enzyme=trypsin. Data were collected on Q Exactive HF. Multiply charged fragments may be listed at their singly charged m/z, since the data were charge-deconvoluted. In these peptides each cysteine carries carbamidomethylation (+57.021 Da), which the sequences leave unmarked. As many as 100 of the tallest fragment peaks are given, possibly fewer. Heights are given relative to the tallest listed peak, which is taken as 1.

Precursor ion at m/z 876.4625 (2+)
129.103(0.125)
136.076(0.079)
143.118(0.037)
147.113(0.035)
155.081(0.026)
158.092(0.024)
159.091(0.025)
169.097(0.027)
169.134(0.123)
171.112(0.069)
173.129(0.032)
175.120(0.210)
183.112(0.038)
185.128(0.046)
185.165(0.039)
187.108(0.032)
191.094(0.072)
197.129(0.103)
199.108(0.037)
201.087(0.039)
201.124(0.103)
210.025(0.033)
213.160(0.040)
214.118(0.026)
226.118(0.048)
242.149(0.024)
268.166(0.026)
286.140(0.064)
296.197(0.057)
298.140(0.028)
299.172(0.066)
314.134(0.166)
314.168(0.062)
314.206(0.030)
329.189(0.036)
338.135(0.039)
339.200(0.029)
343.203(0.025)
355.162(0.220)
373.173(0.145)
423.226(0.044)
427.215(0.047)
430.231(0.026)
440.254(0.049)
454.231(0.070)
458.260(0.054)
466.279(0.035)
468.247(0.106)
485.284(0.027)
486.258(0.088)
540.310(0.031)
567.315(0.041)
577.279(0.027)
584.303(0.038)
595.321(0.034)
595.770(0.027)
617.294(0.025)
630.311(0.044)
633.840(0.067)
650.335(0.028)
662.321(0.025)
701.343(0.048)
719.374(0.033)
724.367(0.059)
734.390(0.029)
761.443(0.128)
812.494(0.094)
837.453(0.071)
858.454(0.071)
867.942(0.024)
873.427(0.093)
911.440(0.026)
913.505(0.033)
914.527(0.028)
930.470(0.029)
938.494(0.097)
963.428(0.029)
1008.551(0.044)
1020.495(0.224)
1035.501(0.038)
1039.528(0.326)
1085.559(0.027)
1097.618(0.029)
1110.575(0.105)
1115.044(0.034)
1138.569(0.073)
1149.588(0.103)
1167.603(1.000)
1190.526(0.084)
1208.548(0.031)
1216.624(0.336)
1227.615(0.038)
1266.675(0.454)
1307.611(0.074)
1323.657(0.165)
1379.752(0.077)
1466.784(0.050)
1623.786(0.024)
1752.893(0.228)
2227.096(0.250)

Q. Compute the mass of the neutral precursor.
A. The neutral mass is 1750.910 Da, from (m/z − 1.00728) × 2.

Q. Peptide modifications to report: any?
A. None to report.

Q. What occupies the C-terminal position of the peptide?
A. K, lysine.

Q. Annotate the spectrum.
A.
129.103 → y1-H2O
136.076 → immonium Y
147.113 → y1
173.129 → internal-LS-CO
183.112 → internal-LS-H2O
185.165 → internal-LV-CO
201.124 → internal-LS
213.160 → internal-LV
286.140 → b3
296.197 → internal-LSL-H2O
314.206 → internal-LSL
355.162 → b4-H2O
373.173 → b4
458.260 → a5
466.279 → y3
468.247 → b5-H2O
486.258 → b5
567.315 → b6-H2O
584.303 → y10(2+)
595.321 → y4
633.840 → y11(2+)
724.367 → y5
837.453 → y6
867.942 → p-NH3(2+)
938.494 → y7
1039.528 → y8
1110.575 → y9
1149.588 → y10-H2O
1167.603 → y10
1266.675 → y11
1379.752 → y12
1466.784 → y13

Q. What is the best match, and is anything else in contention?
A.
  GDLSLVGATTLEEYRK 99%